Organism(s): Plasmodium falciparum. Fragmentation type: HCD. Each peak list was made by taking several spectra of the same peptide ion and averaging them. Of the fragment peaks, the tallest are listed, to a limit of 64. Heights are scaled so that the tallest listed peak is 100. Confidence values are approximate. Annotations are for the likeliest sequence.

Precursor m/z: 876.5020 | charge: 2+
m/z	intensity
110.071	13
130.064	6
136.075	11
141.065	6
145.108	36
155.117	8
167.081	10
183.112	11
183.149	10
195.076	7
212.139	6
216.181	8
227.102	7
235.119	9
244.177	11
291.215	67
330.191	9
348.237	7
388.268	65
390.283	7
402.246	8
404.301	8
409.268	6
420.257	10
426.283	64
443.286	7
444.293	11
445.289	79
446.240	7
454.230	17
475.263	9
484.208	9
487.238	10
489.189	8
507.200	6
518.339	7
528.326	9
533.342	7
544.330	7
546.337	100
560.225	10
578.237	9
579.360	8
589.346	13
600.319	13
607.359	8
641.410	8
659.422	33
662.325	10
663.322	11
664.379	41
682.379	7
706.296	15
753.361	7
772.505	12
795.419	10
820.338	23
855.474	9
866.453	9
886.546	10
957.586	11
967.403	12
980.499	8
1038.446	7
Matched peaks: imm Y 136.075 | whole tag 145.108 | a1 216.181 | b1 244.177 | y1 291.215 | y2 388.268 | b3-H2O 426.283 | b3 444.293 | y3 445.289 | y4-H2O 528.326 | y4 546.337 | a4 579.360 | b4-H2O 589.346 | b4 607.359 | y5-H2O 641.410 | y5 659.422 | b5 664.379 | y6 772.505 | b6 795.419 | b7 866.453 | y7 886.546 | y8 957.586 | b8 980.499
Rank 1: (itraq4)-VVTYGMANLLTGPK(itraq4)
Chance of being right: 0.99
Modifications: an iTRAQ 4-plex tag on the N-terminus and an iTRAQ 4-plex tag on K14; Formula: C74[13C]6H134N18[15N]2O21S; Backbone bonds with an ion: 12 of 13; Residues whose order the peaks leave open: V2-T3